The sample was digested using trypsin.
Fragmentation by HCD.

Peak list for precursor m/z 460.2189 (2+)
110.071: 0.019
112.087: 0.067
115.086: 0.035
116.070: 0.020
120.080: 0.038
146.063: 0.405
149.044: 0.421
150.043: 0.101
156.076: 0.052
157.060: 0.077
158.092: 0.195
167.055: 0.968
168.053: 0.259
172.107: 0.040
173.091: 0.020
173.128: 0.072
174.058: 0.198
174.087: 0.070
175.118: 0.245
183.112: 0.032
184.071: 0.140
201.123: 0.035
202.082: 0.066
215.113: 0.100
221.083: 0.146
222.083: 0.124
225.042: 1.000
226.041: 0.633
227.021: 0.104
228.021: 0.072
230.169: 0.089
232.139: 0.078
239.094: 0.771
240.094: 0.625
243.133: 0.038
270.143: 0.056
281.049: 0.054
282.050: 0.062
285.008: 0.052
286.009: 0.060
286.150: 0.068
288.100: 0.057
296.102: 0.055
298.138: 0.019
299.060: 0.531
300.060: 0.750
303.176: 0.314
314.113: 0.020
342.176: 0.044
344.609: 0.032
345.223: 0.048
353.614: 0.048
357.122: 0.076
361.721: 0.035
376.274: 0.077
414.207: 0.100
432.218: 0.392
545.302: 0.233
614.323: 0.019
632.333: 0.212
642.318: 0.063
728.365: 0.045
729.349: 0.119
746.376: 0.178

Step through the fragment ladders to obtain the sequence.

The precursor, m/z 460.2189 with charge state 2+, has neutral mass 918.423 Da.

Stepping through the y ions from the C-terminus, beginning from water plus a proton (19.018):
y1 175.118: +156.100 = R
y2 232.139: +57.021 = G
y3 303.176: +71.037 = A
y4 432.218: +129.042 = E
y5 545.302: +113.084 = L/I
y6 632.333: +87.031 = S
y7 746.376: +114.043 = N
From the end of the y ladder to the whole peptide (MH+): 173.05 = M with the terminal +42.01

In the b series, reading runs from the N-terminus and begins at a proton (1.007):
b1 174.058: +173.051 = M with the terminal +42.01
b2 288.100: +114.042 = N

The spectrum matches [Acetyl]-MNSLEAGR, whose calculated mass is 918.423 Da. The steps do not tell L from I, so the letters chosen there are not shown by the ladders.

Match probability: 0.99
Assignments: 112.087 = imm R-NH3; 146.063 = a1; 158.092 = y1-NH3; 174.058 = b1; 175.118 = y1; 215.113 = y2-NH3; 232.139 = y2; 286.150 = y3-NH3; 288.100 = b2; 303.176 = y3; 357.122 = b3-H2O; 414.207 = y4-H2O; 432.218 = y4; 545.302 = y5; 614.323 = y6-H2O; 632.333 = y6; 728.365 = y7-H2O; 729.349 = y7-NH3; 746.376 = y7